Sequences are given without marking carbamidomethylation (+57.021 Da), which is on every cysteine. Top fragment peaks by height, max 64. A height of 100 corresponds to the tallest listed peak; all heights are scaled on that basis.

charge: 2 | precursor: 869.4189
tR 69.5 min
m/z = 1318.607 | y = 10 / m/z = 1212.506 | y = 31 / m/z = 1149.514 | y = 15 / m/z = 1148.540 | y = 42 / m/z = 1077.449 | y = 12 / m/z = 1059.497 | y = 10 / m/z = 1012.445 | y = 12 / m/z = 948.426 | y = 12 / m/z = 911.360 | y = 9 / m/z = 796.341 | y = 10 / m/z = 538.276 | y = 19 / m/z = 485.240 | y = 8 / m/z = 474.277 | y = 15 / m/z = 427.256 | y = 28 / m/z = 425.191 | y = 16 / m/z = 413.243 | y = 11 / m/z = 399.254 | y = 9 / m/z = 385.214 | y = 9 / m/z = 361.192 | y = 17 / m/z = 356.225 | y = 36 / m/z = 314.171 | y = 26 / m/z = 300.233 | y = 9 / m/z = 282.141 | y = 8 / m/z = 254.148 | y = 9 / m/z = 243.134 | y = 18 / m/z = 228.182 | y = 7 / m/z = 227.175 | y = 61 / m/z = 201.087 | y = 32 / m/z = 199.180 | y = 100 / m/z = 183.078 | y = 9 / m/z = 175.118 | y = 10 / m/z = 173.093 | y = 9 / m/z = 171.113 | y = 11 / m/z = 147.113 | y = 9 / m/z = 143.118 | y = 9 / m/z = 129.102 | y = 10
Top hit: LIEAVAETDEELMM[Oxidation]K [0.55]; else LIEAVAETDEELM[Oxidation]MK [0.45]
Protein: Elongation factor G (fusA, Q04MH7)
Species: Streptococcus pneumoniae
Peak assignments for the first candidate:
| m/z | ion |
|---|---|
| 147.11 | y1 |
| 425.19 | y3 |
| 538.28 | y4 |
| 1012.45 | y8 |
| 1212.51 | y10 |
| 227.18 | b2 |
| 427.26 | b4 |
| 129.10 | y1-H2O |
| 361.19 | y3-CH4SO |
| 474.28 | y4-CH4SO |
| 199.18 | a2 |
| 143.12 | int(AV-CO) |
| 171.11 | int(AV) |
| 173.09 | int(EA-CO) |
| 183.08 | int(EA-H2O) |
| 201.09 | int(EA) |
| 243.13 | int(IE) |
| 314.17 | int(IEA) |
| 413.24 | int(IEAV) |

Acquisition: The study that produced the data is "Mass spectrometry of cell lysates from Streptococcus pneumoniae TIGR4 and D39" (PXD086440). Species in the dataset: Streptococcus pneumoniae TIGR4 and Streptococcus pneumoniae D39. Conditions of this sample: strain: TIGR4; genotype: wild type; material: cell lysate; extract: size-exclusion fractions 4-5, >10 kDa, SDS-PAGE band. Enzyme: trypsin. The mass spectrometer was Q Exactive HF.